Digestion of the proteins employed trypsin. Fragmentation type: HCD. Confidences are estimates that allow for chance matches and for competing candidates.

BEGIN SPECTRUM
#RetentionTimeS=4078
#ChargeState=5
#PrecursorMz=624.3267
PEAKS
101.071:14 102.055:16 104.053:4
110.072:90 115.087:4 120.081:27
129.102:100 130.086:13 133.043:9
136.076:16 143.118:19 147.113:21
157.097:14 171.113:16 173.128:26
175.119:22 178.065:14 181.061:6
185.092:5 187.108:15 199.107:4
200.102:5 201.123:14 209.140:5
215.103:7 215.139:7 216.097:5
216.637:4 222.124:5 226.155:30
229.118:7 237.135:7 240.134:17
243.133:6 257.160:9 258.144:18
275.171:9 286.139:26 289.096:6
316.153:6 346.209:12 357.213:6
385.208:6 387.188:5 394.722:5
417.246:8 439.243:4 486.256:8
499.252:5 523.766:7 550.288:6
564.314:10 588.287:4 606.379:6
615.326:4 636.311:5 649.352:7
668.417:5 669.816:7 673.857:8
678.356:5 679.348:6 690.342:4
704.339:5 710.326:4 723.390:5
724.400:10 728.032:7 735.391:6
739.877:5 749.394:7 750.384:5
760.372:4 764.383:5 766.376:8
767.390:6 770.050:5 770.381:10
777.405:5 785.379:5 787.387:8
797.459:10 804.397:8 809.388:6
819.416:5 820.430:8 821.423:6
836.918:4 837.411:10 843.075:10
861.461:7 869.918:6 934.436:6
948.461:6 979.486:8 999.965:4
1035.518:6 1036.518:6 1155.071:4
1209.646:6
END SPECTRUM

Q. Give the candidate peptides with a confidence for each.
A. VGLDVTPKPTSNVHVSVAGSHSQAANFAAQK
Confidence in the match: confident, 98%

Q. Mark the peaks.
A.
101.071,immonium Q
110.072,immonium H
120.081,immonium F
129.102,a2
130.086,y1-NH3
147.113,y1
157.097,b2
216.097,int(AGS)
257.160,y2-H2O
258.144,y2-NH3
275.171,y2
286.139,int(GLD)
316.153,int(DVT)
346.209,y3
357.213,a4
385.208,b4
417.246,y4
499.252,int(PTSNV)
564.314,y5
636.311,int(PTSNVH)
649.352,b20+++
678.356,y6
723.390,b14++
749.394,y7
770.050,y23+++
770.381,y23+++ 13C
787.387,y16++
820.430,y8
836.918,y17++
1035.518,y10
1036.518,y10 13C
1209.646,b12

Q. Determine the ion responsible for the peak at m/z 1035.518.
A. The peak at m/z 1035.518 is assigned to y10, which represents the last 10 residues (SQAANFAAQK), charge 1+.

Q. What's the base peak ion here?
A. The annotation at m/z 129.102 is a2, which stands for the first 2 residues (VG), charge 1+, minus CO.

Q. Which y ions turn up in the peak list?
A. y1, y2, y3, y4, y5, y6, y7, y8, y10, y16, y17 and y23.